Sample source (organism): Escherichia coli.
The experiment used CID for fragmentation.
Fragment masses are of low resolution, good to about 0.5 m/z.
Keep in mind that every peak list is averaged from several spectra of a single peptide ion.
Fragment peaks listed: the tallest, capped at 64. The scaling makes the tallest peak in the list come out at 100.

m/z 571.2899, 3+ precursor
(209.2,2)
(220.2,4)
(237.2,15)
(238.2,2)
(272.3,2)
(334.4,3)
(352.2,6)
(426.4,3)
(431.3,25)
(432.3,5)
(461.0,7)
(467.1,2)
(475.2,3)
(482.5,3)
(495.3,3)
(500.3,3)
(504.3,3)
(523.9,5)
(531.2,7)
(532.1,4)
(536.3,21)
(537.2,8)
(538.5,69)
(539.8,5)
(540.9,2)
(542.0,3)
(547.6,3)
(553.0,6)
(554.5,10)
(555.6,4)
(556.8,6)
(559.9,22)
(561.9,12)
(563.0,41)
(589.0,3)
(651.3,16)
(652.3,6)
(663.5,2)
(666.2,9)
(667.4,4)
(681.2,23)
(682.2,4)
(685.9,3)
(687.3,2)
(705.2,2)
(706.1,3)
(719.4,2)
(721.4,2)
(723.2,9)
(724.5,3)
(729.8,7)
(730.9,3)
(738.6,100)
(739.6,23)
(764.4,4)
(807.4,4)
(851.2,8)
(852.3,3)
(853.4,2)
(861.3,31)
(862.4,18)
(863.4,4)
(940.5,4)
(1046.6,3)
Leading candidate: VHDWQGKPLDYTPR
Certainty: confident, 99%
Formula: C78H114N22O22 | Intensity explained: 61% | Protein's organism: Escherichia coli | Order not shown by the fragments: W4-Q5, Y11-T12, P13-R14
Assignments: 272.3 is y2; 536.3 is y4; 651.3 is y5; 764.4 is y6; 861.3 is y7; 431.3 is y7^2; 495.3 is y8^2; 1046.6 is y9; 523.9 is y9^2; 681.2 is y11^2; 738.6 is y12^2; 538.5 is y13^3; 237.2 is b2; 352.2 is b3; 666.2 is b5; 723.2 is b6; 426.4 is b7^2; 589.0 is b10^2; 209.2 is a2; 537.2 is y4 isotope; 652.3 is y5 isotope; 862.4 is y7 isotope